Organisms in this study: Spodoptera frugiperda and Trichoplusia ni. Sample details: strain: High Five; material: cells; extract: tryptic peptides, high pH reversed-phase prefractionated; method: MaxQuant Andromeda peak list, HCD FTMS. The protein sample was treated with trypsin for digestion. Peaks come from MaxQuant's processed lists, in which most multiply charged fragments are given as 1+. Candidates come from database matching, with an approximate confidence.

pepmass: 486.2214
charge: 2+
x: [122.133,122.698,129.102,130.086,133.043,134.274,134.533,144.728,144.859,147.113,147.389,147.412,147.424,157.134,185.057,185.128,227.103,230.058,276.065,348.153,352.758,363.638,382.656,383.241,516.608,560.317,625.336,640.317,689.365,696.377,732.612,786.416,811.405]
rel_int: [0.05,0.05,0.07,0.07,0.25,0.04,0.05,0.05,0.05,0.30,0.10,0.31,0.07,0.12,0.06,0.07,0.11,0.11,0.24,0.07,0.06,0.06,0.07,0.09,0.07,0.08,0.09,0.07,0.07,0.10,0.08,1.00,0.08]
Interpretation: C(cam)DANQHVK - 99%
Modified residues: carbamidomethylation on C1
Mass error: -0.8 ppm
Cleavages seen: 6 of 7
Precursor neutral mass: 970.428 Da
Annotated peaks: 147.113: y1, 383.241: y3, 625.336: y5, 696.377: y6, 811.405: y7, 276.065: b2, 363.638: b6 2+, 129.102: y1-H2O, 130.086: y1-NH3, 133.043: a1